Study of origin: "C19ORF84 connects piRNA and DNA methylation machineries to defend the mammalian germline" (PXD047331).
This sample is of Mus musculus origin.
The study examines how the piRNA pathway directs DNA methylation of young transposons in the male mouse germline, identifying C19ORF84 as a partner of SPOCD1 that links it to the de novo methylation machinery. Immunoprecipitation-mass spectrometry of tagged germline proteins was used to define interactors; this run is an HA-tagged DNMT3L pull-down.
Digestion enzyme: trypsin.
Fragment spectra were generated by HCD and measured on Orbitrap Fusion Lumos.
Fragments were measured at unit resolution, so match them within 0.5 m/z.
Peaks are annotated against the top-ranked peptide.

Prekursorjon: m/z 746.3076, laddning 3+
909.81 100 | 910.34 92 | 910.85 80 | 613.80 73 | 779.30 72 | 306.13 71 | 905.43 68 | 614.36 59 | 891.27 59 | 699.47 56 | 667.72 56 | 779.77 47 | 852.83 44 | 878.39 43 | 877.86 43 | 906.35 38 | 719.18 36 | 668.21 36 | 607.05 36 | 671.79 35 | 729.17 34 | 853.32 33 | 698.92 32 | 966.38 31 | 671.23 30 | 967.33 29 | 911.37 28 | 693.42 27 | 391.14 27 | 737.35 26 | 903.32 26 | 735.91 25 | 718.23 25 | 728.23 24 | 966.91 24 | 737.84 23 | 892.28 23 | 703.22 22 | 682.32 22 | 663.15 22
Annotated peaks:
m/z 719.18: y6
m/z 891.27: y8 +GD
m/z 667.72: y12^2+
m/z 718.23: y13^2+ +T
m/z 703.22: b6
m/z 903.32: b8 +VT
m/z 693.42: b13-H2O^2+
m/z 892.28: y8 iso1
Top hit: NQEDSEVTPSC[Carbamidomethyl]VGDM[Oxidation]ADNPR
How sure: high
Other candidates: n/a
PTMs: carbamidomethylation on C11 and oxidation on M15 | Monoisotopic mass: 2235.9008 Da | Mass error: +0.1 ppm | Explained intensity: 16% | Backbone bonds with an ion: 5 of 19 | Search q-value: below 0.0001 | Protein: Septin-9 (Septin9, Q80UG5) | Location: 236-255 | Observed mass: 2235.901 Da | Order not fixed by the main ion series: N1-E6, P9-V12, G13-D14, M15-R20